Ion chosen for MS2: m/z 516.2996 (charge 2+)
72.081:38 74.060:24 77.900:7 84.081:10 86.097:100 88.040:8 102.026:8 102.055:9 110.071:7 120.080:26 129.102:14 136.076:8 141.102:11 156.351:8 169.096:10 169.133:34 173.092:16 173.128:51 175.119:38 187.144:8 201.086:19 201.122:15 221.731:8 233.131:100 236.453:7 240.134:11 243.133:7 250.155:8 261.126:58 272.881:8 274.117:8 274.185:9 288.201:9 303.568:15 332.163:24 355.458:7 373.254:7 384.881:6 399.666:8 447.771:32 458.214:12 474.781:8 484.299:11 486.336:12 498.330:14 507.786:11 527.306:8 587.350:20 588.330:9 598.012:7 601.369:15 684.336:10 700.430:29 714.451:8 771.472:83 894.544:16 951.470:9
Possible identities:
  M(ox)LGLDLVVR (confident)
Formula: C45H82N12O13S; Calculated mass: 1030.5845 Da; Mass error: +0.1 ppm; Explained intensity: 46%; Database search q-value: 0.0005; Taxon: Bos taurus; Residues the ladder does not order: M1-L2
Fragment matches:
72.081 immonium V
86.097 immonium L/I
88.040 immonium D
175.119 y(1)
233.131 a(2)
261.126 b(2)
274.185 y(2)
373.254 y(3)
484.299 p-CH4SO^2+
486.336 y(4)
507.786 p-NH3^2+
601.369 y(5)
714.451 y(6)
771.472 y(7)

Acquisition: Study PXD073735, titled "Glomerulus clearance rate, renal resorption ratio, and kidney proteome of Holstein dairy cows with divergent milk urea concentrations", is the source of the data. Taxon: Bos taurus. The sample was digested using trypsin. The spectra were recorded on Q Exactive HF.